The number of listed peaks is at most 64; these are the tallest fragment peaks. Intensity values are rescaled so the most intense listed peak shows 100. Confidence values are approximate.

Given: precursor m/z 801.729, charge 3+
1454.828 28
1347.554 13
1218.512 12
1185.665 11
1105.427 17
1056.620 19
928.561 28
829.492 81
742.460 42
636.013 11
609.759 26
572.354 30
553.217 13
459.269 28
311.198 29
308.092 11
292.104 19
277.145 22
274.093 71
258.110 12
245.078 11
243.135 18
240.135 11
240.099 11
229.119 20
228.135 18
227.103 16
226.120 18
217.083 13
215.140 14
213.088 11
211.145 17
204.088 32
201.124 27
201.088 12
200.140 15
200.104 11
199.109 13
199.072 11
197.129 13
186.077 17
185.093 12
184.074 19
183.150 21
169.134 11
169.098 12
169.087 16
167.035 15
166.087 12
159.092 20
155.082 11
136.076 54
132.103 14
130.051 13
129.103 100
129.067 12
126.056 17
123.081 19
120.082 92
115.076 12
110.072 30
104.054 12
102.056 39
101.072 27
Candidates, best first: {"ARENEM[+15.9949]DENLEQVSGIIGNLR": "90%"}
Mods: oxidation on M6
Chemical formula: C97H163N31O38S
Explained intensity: 28%
Cleavages seen: 8 of 20
Taxon: Mus musculus
Fragment matches:
829.492,y8
742.460,y7
102.056,E immonium
572.354,y5
459.269,y4
928.561,y9
101.072,Q immonium
609.759,b10 2+
1056.620,y10
1105.427,b9
553.217,b9 2+
1347.554,b11
104.054,M immonium
1218.512,b10
1185.665,y11

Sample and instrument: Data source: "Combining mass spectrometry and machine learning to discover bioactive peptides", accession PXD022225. Species sampled: Mus musculus. Recorded for this sample: material: brain; strain: C57BL/KS; genotype: Lepr db/+; health: lean control; time: age 15 weeks. No protease step here; the peptides were measured undigested. Ions fragmented via HCD.